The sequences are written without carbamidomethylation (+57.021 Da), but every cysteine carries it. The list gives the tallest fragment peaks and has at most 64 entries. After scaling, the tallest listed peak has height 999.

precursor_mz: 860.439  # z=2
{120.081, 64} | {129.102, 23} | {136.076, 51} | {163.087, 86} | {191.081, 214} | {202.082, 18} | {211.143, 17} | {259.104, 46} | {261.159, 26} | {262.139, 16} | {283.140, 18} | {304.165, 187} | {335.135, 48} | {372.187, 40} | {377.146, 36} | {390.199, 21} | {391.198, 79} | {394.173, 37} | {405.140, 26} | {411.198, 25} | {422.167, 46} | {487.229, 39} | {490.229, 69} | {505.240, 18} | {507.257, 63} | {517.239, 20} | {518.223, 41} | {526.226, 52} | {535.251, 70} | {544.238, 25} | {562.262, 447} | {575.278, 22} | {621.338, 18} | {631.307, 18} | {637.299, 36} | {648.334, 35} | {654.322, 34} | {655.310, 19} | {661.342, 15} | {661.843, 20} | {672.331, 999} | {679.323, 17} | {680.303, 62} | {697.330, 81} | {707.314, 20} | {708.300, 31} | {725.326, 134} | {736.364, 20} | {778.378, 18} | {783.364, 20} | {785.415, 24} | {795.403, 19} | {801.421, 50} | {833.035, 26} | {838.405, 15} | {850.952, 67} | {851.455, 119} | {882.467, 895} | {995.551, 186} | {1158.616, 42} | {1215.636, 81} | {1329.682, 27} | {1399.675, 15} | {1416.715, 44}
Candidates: {"[+43.0058]-FLSNGYIPIPGQQDK": "firm, 99%"}
Mods: carbamylation on the N-terminus; Formula: C78H118N20O24; Monoisotopic mass: 1718.8628 Da; Protein match: Myosin-10 (MYH10, P35580); Precursor neutral mass: 1718.863 Da
Fragment ions:
{120.081, 64} [immonium F] | {129.102, 23} [y1-H2O] | {136.076, 51} [immonium Y] | {163.087, 86} [a1] | {191.081, 214} [b1] | {202.082, 18} [internal SN] | {211.143, 17} [internal IP] | {259.104, 46} [internal SNG] | {261.159, 26} [?] | {262.139, 16} [y2] | {283.140, 18} [internal PGQ] | {304.165, 187} [b2] | {335.135, 48} [internal NGY] | {372.187, 40} [y3-H2O] | {377.146, 36} [?] | {390.199, 21} [y3] | {391.198, 79} [b3] | {394.173, 37} [?] | {405.140, 26} [?] | {411.198, 25} [internal PGQQ] | {422.167, 46} [internal SNGY] | {487.229, 39} [b4-H2O] | {490.229, 69} [?] | {505.240, 18} [b4] | {507.257, 63} [?] | {517.239, 20} [?] | {518.223, 41} [?] | {526.226, 52} [internal PGQQD] | {535.251, 70} [?] | {544.238, 25} [?] | {562.262, 447} [b5] | {575.278, 22} [y5] | {621.338, 18} [internal PIPGQQ] | {631.307, 18} [?] | {637.299, 36} [?] | {648.334, 35} [?] | {654.322, 34} [y6-H2O] | {655.310, 19} [y6-NH3] | {661.342, 15} [?] | {661.843, 20} [?] | {672.331, 999} [y6] | {679.323, 17} [?] | {680.303, 62} [?] | {697.330, 81} [a6] | {707.314, 20} [b6-H2O] | {708.300, 31} [b6-NH3] | {725.326, 134} [b6] | {736.364, 20} [?] | {778.378, 18} [?] | {783.364, 20} [?] | {785.415, 24} [y7] | {795.403, 19} [?] | {801.421, 50} [?] | {833.035, 26} [?] | {838.405, 15} [b7] | {850.952, 67} [?] | {851.455, 119} [?] | {882.467, 895} [y8] | {995.551, 186} [y9] | {1158.616, 42} [y10] | {1215.636, 81} [y11] | {1329.682, 27} [y12] | {1399.675, 15} [y13-NH3] | {1416.715, 44} [y13]

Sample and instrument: The specimen is from Homo sapiens. Sample conditions: material: cells; strain: 143B.TK- and its rho0 derivative (mixed); method: SILAC labelling, Q Exactive; silac mix: rho0 cells versus parental 143B.TK- cells. Proteins were cut into peptides with trypsin. Method used for fragmentation: HCD.